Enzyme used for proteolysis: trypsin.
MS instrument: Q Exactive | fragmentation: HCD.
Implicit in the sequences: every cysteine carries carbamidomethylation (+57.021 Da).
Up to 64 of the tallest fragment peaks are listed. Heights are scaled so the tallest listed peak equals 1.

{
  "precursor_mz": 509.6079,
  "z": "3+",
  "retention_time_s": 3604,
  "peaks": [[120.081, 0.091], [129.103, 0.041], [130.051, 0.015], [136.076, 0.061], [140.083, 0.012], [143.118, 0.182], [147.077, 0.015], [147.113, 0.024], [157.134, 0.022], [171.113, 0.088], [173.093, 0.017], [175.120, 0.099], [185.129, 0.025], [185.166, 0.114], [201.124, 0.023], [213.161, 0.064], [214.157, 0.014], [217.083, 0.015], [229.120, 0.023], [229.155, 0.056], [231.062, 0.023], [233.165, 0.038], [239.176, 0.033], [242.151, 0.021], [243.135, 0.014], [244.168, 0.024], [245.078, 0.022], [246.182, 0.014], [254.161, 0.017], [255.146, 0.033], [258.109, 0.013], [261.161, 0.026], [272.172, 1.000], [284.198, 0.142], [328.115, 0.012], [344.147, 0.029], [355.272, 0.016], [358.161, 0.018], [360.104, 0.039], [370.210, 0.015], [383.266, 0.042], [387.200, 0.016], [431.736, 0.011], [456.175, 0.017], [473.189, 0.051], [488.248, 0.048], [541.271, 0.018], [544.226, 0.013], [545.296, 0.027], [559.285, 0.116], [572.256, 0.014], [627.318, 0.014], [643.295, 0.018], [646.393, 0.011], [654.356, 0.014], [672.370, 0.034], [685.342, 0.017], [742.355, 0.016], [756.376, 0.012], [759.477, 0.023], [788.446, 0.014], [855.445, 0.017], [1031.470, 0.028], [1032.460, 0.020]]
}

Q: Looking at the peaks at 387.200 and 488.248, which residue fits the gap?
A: The gap equals 101.048 and corresponds to threonine (T), which has a residue mass of 101.048.

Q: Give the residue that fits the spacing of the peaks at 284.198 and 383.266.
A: That is a gap of 99.068, so it matches valine (V) (residue mass 99.068).

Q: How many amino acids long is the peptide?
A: Its length is 14 residues.

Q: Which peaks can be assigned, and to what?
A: y1 +R (175.12), y2 +P (272.17), y3 +D (387.20), y4 +T (488.25), y5 +A (559.29), y6 +L (672.37), y9 +DDE (1031.47), b2 +GL (171.11), b3 +L (284.20), b4 +V (383.27), b8 (855.45), y2-H2O (254.16), y2-NH3 (255.15), y5-H2O (541.27), y6-H2O (654.36), a2 (143.12), a4 (355.27), internal-LA-CO (157.13), internal-AT (173.09), internal-LA (185.13), internal-LV-CO (185.17), internal-ID-CO (201.12), internal-LV (213.16), internal-TD (217.08), internal-ID (229.12), internal-DD (231.06), internal-EL (243.14), internal-DE (245.08), internal-IDD (344.15), internal-DEL (358.16), internal-DDE (360.10), internal-IDDE (473.19)

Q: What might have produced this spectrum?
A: GLLVIDDELATDPR
How sure: secure, 99%

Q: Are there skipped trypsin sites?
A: None present.